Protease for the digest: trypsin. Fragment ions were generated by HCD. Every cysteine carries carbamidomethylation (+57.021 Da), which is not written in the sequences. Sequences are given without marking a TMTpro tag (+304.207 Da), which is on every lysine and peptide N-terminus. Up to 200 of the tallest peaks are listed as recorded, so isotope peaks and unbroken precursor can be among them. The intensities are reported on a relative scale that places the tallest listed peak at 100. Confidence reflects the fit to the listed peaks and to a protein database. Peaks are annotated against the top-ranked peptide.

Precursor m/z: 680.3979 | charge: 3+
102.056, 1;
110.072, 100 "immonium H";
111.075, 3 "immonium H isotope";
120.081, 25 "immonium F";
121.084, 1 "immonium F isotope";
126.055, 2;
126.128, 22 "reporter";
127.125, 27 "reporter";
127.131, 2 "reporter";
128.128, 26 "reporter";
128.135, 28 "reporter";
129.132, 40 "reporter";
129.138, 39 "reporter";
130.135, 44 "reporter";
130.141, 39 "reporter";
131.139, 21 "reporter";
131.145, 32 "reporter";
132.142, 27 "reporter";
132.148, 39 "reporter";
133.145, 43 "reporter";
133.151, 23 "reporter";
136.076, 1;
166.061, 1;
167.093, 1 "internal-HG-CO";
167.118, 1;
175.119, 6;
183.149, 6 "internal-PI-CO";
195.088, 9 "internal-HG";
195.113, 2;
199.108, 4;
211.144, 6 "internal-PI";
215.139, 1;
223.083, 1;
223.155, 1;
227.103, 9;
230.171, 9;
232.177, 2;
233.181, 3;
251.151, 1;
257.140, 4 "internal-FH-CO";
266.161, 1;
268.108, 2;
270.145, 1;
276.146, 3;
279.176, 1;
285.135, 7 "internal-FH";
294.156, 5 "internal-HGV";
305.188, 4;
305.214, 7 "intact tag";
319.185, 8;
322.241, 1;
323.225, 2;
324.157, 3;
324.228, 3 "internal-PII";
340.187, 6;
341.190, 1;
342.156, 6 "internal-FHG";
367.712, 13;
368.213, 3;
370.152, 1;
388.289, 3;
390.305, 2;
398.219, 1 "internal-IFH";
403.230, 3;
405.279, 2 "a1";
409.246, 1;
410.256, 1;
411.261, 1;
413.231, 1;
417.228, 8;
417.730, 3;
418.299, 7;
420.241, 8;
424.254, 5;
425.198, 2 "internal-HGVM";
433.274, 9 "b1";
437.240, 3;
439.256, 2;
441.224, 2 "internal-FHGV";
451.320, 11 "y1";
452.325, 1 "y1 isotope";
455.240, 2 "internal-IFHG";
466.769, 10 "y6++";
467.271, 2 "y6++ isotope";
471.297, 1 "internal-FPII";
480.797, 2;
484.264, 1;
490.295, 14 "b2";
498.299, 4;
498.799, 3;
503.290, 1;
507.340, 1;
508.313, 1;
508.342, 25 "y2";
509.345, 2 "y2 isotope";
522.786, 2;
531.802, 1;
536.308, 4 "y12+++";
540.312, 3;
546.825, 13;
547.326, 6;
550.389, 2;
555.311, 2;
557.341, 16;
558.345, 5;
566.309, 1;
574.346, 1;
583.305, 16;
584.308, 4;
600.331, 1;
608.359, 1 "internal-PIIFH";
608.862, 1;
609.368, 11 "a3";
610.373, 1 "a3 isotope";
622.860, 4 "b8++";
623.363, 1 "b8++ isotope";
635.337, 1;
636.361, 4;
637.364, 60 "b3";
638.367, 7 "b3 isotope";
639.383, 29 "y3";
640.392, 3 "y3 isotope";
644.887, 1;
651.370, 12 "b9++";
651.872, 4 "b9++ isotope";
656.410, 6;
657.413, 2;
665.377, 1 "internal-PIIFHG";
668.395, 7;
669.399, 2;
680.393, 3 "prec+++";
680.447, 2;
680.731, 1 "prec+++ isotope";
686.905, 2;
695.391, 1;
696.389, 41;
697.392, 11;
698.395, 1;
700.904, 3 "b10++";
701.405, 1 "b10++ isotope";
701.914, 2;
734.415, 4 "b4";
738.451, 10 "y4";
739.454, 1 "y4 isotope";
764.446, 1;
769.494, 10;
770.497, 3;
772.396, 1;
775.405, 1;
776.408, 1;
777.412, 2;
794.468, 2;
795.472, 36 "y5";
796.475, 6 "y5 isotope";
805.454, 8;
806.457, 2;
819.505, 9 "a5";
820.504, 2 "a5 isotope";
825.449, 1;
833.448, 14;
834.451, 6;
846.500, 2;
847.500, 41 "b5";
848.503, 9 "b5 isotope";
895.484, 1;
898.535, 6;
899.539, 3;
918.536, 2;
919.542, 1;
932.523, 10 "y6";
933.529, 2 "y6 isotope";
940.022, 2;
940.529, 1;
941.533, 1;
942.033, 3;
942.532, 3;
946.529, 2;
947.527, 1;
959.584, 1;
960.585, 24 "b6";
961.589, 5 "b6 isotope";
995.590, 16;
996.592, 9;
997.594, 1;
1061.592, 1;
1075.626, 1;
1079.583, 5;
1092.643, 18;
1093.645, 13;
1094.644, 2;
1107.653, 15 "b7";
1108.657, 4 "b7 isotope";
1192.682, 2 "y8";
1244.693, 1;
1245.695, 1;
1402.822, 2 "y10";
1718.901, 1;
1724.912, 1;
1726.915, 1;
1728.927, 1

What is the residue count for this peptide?
13 residues in total.

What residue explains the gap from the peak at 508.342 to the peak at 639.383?
A residue mass of 131.040, that of methionine (M), matches the observed gap of 131.041.

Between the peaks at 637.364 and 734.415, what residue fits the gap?
gap=97.051; residue=proline (P); residue mass=97.053

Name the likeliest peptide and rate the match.
QGFPIIFHGVMGK
Confidence: confident